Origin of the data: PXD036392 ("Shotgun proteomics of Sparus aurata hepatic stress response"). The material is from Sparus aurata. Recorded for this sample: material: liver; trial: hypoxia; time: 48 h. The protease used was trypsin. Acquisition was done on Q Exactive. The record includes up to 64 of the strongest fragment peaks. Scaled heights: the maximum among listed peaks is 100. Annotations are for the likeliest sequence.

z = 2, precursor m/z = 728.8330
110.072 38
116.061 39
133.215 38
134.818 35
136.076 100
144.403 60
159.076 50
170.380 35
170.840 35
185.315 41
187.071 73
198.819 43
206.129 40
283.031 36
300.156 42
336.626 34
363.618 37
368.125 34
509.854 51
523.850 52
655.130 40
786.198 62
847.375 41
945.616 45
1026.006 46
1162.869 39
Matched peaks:
136.076,imm. Y
159.076,a2
187.071,b2
300.156,b3
847.375,y7
Proposed peptide: GEIYFDDLNQDK
Confidence: 0.90
PTMs: none; Molecular formula: C64H93N15O24; Monoisotopic mass: 1455.6518 Da; Error: -0.2 ppm; Explained intensity: 26%; Bond coverage: 3 of 11; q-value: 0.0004; Source protein: Retinol dehydrogenase 12-like (LOC115587217, A0A671XJT4); Protein positions: 190-201; Residues the ladder does not order: G1-E2, Y4-F5, D6-K12